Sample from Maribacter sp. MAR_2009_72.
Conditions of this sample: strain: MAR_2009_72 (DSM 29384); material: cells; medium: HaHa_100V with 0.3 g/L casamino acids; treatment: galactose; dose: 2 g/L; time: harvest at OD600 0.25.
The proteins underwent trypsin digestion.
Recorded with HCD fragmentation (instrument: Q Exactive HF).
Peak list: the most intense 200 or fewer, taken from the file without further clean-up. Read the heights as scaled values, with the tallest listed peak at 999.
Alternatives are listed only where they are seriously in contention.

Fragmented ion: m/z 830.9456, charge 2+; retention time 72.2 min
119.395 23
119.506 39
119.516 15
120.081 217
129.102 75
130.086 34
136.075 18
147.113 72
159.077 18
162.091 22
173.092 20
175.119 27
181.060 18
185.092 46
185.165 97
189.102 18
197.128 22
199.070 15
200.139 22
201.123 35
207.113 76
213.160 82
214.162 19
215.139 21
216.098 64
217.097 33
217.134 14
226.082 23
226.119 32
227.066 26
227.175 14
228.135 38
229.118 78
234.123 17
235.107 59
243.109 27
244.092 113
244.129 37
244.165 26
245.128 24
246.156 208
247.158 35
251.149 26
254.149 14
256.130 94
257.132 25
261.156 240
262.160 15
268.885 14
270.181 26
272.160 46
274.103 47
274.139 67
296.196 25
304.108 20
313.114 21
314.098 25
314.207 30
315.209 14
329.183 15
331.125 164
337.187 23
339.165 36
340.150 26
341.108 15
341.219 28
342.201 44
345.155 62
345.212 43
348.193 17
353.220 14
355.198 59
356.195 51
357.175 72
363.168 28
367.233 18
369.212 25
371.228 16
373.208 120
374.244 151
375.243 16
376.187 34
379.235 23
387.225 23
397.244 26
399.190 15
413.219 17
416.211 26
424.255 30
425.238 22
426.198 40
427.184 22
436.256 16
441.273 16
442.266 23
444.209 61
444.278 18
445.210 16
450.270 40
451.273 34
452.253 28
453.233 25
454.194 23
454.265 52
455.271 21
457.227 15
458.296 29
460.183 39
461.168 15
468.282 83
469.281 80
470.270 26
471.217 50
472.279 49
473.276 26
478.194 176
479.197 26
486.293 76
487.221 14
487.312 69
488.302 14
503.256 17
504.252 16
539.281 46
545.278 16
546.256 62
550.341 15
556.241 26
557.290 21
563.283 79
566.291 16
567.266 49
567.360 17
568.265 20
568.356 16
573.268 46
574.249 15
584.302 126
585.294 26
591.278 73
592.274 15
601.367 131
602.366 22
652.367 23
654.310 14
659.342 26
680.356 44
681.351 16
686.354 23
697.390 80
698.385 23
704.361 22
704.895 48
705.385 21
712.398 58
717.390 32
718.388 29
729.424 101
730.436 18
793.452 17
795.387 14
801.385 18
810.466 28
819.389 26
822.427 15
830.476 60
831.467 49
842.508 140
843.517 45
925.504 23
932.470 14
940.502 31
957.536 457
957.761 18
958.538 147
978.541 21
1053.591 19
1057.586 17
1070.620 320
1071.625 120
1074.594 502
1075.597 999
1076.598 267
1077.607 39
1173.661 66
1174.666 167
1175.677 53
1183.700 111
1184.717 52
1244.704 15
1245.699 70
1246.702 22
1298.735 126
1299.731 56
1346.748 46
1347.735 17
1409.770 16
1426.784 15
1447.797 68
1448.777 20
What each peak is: y8 (957.536) | y9 (1070.620) | y2 (261.156) | immonium F (120.081) | b4 (478.194) | internal-SQD (331.125) | y3 (374.244) | y8 isotope (958.538) | y7 (842.508) | y5 (601.367) | y11 (1298.735) | y9 isotope (1071.625) | y10 (1183.700) | y6 (729.424) | internal-LQNI (469.281) | a5 (563.283) | a2 (207.113) | y1-H2O (129.102) | b5 (591.278) | internal-QDL (357.175) | y1 (147.113) | b3-H2O (345.155) | internal-SQDL (444.209) | b2 (235.107) | y6-NH3 (712.398) | y11 isotope (1299.731) | internal-LQN (356.195) | internal-DLQN (471.217) | y12-H2O 2+ (704.895) | b5-H2O (573.268) | y7 isotope (843.517) | internal-DLI (342.201) | b4-H2O (460.183) | y2-NH3 (244.129) | y1-NH3 (130.086) | b2-H2O (217.097) | y8-NH3 (940.502) | b3 (363.168) | internal-NII (341.219) | b4 isotope (479.197) | b7 (819.389) | y8-H2O 2+ (470.270) | b6-H2O (686.354) | y5 isotope (602.366) | b6 (704.361) | y12-NH3 2+ (705.385) | internal-SQD-H2O (313.114) | y9-NH3 (1053.591) | b7-H2O (801.385) | internal-SQDL isotope (445.210) | y12-NH3 (1409.770) | y12 (1426.784) | b4-NH3 (461.168) | y2 isotope (262.160) | b5-NH3 (574.249) | internal-DLID (457.227) | b8 (932.470)
Proposed peptides:
#1 FSQDLIDLQNIINK - 0.99
PTMs: none
Chemical formula: C74H121N19O24
Calculated mass: 1659.8832 Da
Error: -3.9 ppm
Matched intensity: 39%
Source protein: Pyruvate kinase (SAMN05192540_0981, A0A1H4KLY2)
Location: 198-211
Precursor neutral mass: 1659.877 Da
Order taken from the database: F1-S2, N10-I11
Probably co-isolated: VITTAVPFLTIAADAR/2 at m/z 829.98, with y1 (175.119) | b2 (213.160) | y2 (246.156) | b3 (314.207) | b5 (486.293) | y5 (503.256) | y7 (717.390) | y8 (830.476) | y10 (1074.594) | y11 (1173.661) | y12 (1244.704)